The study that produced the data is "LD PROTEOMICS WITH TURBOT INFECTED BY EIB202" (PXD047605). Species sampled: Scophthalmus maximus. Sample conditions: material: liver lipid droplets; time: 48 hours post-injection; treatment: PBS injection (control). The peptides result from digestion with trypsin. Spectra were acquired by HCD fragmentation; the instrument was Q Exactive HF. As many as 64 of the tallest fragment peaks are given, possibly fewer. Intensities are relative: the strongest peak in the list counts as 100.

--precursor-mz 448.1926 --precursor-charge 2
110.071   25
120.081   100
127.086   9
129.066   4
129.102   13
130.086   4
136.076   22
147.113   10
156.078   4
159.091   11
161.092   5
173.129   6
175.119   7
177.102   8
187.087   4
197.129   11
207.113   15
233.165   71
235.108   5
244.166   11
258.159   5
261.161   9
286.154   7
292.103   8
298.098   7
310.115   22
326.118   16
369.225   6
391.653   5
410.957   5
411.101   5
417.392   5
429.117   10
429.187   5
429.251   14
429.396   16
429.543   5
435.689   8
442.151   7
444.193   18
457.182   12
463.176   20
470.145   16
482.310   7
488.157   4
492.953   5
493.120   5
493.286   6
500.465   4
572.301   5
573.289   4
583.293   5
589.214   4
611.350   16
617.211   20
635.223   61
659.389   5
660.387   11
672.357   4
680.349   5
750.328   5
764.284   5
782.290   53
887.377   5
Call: LFGDHC(cam)F
Conf.: 0.80
Annotated peaks:
imm F 120.081
a2 233.165
y5 635.223
y6 782.290
imm H 110.071
internal GDH 310.115
y3 463.176
y5-H2O 617.211
internal GDHC(cam) 470.145
y2 326.118
internal FGDH 457.182
b2 261.161
internal HC(cam) 298.098
y6-H2O 764.284
y6^2+ 391.653